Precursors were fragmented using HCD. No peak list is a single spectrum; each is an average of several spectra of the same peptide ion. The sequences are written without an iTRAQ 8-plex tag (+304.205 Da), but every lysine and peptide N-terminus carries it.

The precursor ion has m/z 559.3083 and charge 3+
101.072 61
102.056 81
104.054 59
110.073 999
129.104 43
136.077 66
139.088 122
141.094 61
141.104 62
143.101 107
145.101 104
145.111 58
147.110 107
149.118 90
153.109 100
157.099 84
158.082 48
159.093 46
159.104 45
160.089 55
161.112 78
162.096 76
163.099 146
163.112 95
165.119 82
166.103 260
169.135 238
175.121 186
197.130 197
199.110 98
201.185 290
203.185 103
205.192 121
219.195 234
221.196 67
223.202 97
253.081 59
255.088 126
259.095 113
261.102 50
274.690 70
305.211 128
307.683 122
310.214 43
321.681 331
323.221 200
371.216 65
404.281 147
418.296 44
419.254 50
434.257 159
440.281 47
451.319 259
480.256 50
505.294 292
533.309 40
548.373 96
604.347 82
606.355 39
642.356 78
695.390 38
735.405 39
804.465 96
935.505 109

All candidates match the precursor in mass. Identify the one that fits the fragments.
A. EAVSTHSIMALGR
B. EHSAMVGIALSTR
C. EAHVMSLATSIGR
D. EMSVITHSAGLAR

EAHVMSLATSIGR, option C. b and y ions with a match: 4 for A, 3 for B, 11 for C and 2 for D.

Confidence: firm, 99%
Fragment annotation: 102.06 is Imm-E, 104.05 is Imm-M, 110.07 is Imm-H, 175.12 is y(1), 305.21 is tag ion, 321.68 is b(3)++, 371.22 is b(4)++, 434.26 is b(1), 480.26 is b(6)++, 505.29 is b(2), 533.31 is y(5), 604.35 is y(6), 642.36 is b(3), 804.47 is y(8), 935.51 is y(9)